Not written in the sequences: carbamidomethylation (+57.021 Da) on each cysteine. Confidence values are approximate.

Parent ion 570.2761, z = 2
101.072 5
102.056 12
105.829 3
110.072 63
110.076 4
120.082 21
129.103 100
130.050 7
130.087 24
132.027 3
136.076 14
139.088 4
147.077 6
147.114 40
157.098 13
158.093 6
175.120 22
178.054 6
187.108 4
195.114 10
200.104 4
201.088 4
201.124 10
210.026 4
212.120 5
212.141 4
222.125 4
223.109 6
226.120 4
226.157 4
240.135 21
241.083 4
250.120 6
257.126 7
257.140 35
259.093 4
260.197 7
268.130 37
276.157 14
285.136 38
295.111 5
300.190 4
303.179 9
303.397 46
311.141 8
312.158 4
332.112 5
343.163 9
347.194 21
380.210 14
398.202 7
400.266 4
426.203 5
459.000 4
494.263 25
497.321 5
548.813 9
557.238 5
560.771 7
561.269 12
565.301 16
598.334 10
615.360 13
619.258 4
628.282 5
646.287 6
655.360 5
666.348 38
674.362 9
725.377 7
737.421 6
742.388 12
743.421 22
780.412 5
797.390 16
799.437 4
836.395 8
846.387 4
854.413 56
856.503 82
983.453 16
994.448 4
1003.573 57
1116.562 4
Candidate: (fo)-KEGMTAFAEK
Confidence in the match: fairly high
Not ruled out: none close
Mods: formylation on the N-terminus; Formula: C49H78N12O17S; Calculated mass: 1138.5329 Da; Share of listed intensity explained: 42%; Protein match: Probable enoyl-CoA hydratase, mitochondrial (Echs1, Q7JR58); Residues whose order the peaks leave open: none
What each peak is: 102.056 (E immonium), 120.082 (F immonium), 129.103 (a1), 130.087 (y1-NH3), 147.114 (y1), 157.098 (b1), 201.088 (int AE), 268.130 (b2-H2O), 276.157 (y2), 343.163 (b3), 347.194 (y3), 494.263 (y4), 557.238 (b5-H2O), 561.269 (p-H2O^2), 565.301 (y5), 628.282 (b6-H2O), 646.287 (b6), 666.348 (y6), 797.390 (y7), 836.395 (y8-H2O), 846.387 (b8-H2O), 854.413 (y8), 983.453 (y9)

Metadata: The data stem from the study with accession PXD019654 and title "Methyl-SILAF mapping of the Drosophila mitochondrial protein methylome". Sample organism: Drosophila melanogaster. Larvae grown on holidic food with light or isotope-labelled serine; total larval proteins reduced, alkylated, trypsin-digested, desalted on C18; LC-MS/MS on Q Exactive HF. The protease used was trypsin. The fragmentation method was HCD.